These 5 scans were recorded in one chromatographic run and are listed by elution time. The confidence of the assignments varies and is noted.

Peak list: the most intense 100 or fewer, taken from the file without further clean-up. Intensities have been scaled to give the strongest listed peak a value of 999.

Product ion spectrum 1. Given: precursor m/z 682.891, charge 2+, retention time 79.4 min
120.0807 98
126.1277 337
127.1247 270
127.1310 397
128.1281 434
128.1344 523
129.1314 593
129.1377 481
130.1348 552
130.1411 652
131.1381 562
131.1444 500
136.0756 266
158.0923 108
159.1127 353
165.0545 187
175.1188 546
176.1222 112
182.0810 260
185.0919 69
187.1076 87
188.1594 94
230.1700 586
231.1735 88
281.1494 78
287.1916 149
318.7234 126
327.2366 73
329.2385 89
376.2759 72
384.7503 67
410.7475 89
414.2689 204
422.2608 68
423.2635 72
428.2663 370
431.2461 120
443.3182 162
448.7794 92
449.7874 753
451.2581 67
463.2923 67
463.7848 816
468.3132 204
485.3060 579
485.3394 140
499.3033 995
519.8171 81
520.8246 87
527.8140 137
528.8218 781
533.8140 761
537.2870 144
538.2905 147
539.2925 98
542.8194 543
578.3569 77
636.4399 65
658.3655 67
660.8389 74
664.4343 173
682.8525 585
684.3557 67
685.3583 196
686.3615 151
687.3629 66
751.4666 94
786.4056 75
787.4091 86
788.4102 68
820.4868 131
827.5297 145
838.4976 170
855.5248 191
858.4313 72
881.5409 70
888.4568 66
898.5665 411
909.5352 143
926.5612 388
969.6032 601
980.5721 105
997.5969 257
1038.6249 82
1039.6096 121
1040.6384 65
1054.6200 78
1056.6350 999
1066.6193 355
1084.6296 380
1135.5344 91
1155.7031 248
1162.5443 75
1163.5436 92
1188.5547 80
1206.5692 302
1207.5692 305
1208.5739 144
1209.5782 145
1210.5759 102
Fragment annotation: nothing assigned
Top candidate: no peptide assigned
Observed mass: 1363.767 Da

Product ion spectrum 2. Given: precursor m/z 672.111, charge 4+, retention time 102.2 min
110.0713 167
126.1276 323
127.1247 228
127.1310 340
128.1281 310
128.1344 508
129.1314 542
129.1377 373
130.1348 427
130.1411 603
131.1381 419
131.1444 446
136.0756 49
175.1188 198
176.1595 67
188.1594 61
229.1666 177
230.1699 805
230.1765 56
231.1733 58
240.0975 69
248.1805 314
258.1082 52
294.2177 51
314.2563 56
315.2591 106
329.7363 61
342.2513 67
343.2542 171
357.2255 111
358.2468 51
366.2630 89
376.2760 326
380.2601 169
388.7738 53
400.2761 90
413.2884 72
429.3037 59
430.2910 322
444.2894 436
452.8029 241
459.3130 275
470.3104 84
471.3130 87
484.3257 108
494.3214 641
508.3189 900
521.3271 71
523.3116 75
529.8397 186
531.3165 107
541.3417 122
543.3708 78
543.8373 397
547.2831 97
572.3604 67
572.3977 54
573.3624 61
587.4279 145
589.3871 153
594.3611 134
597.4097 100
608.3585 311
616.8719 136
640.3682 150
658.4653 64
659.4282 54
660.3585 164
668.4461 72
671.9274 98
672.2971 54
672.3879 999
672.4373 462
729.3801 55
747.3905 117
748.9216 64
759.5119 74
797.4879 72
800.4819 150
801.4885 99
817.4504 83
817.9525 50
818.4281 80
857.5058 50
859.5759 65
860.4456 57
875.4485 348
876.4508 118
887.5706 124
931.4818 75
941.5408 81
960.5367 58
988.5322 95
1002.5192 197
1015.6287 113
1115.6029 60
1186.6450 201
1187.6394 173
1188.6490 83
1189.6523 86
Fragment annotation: nothing assigned
Top candidate: no confident match
Observed mass: 2684.415 Da

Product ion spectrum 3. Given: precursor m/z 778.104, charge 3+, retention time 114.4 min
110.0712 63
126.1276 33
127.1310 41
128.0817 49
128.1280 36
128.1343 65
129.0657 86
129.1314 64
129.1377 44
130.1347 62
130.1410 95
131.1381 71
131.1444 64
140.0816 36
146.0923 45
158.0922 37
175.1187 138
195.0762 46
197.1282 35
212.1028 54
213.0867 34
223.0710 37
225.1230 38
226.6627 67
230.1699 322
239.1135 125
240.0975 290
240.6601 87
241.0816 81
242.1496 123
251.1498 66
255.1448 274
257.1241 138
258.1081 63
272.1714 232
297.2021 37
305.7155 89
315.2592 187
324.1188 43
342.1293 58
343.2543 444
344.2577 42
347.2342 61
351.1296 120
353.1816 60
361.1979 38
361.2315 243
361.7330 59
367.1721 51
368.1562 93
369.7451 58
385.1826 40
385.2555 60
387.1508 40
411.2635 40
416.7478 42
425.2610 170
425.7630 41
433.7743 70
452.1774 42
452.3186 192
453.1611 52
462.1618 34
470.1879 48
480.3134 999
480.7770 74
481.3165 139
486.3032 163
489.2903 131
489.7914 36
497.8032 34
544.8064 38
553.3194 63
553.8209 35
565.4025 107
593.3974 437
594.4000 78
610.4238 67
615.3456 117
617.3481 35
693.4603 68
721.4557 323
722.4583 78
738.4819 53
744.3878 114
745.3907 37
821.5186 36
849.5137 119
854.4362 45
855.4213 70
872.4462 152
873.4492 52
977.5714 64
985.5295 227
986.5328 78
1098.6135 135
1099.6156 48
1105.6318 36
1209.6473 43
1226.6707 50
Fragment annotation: nothing assigned
Top candidate: unassigned
Observed mass: 2331.290 Da
Seems to contain ions of: (tmt)-IHLQQQQQLLQEETLPR/3 at m/z 777.77, with y1 175.1187, y2 272.1714, y3 385.2555, b2 480.3134, y4 486.3032, b3 593.3974, y5 615.3456, b4 721.4557, y6 744.3878, b5 849.5137, y7 872.4462, b6 977.5714, y8 985.5295, y9 1098.6135, b7 1105.6318, y10 1226.6707

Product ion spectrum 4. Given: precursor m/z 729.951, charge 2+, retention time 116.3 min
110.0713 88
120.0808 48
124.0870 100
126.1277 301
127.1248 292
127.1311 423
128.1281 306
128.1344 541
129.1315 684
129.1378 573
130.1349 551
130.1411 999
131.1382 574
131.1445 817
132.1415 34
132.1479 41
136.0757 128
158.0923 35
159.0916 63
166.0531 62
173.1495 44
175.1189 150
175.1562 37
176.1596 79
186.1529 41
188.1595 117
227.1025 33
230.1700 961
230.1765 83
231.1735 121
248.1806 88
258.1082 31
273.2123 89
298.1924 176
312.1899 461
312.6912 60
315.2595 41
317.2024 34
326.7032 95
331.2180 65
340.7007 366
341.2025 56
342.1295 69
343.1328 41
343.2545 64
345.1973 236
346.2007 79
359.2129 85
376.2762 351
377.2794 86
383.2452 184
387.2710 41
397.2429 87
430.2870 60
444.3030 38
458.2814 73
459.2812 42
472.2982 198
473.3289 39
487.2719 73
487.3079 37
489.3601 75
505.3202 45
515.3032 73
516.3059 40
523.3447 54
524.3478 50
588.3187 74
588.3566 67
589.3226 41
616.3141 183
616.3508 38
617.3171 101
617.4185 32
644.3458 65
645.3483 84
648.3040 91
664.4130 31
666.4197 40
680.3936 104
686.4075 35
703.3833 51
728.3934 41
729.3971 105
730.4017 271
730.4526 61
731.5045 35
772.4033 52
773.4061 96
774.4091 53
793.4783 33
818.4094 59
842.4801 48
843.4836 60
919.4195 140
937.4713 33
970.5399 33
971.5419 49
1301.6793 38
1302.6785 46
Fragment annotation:
ion	m/z
y1 +K(tmt)	376.2762
y2 +L	489.3601
y3 +Q	617.4185
b1 +(tmt)-E	359.2129
b2 +Q	487.2719
b3 +E	616.3141
b5 +IL	842.4801
b6 +Q	970.5399
a1	331.2180
a3	588.3187
intact tag	230.1700
reporter	126.1277
reporter	127.1248
reporter	127.1311
reporter	128.1281
reporter	128.1344
reporter	129.1315
reporter	129.1378
reporter	130.1349
reporter	130.1411
reporter	131.1382
reporter	131.1445
reporter isotope	132.1415
reporter isotope	132.1479
intact tag isotope	231.1735
y1 isotope	377.2794
a3 isotope	589.3226
b3 isotope	617.3171
Top candidate: (tmt)-EQEILQLK(tmt) (prob. 55%)
Observed mass: 1457.887 Da
Probable co-eluting peptide: (tmt)-DLGEQYFK(tmt)/2 at m/z 729.40, with b2 458.2814, b3 515.3032, y2 523.3447, b4 644.3458, y3 686.4075, b5 772.4033

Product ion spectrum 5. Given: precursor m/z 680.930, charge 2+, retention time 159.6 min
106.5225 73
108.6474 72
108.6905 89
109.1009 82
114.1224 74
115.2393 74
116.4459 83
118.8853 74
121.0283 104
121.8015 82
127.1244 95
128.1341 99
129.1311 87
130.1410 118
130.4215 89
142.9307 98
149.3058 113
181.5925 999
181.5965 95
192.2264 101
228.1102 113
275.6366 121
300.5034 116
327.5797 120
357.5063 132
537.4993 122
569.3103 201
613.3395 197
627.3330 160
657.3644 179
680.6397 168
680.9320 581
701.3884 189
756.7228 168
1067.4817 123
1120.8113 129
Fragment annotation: nothing assigned
Top candidate: no confident match
Observed mass: 1359.845 Da

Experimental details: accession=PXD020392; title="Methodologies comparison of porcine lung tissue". The sample comes from Sus scrofa domesticus. The study compares lung proteomes of control pigs and pigs that breathed hydrogen sulfide, using this as a test case for MS2, SPS-MS3 and real-time-search MS3 acquisition of TMT-labelled peptides. All conditions are pooled in one TMT 11-plex, so each run holds a mix of control and H2S samples and differs only in acquisition method. Lung proteins extracted by boiling in SDS/NP-40 lysis buffer, BCA and in-gel quantitation, TMT 11-plex labelling, peptide fractionation, Orbitrap LC-MS with MS2, SPS-MS3 or RTS-MS3 acquisition. Conditions of this sample: material: lung tissue; tmt mix: control and hydrogen sulfide inhalation lung samples; fraction: fraction 4. The sample was digested using trypsin. Instrument and fragmentation method: Orbitrap Fusion Lumos, HCD.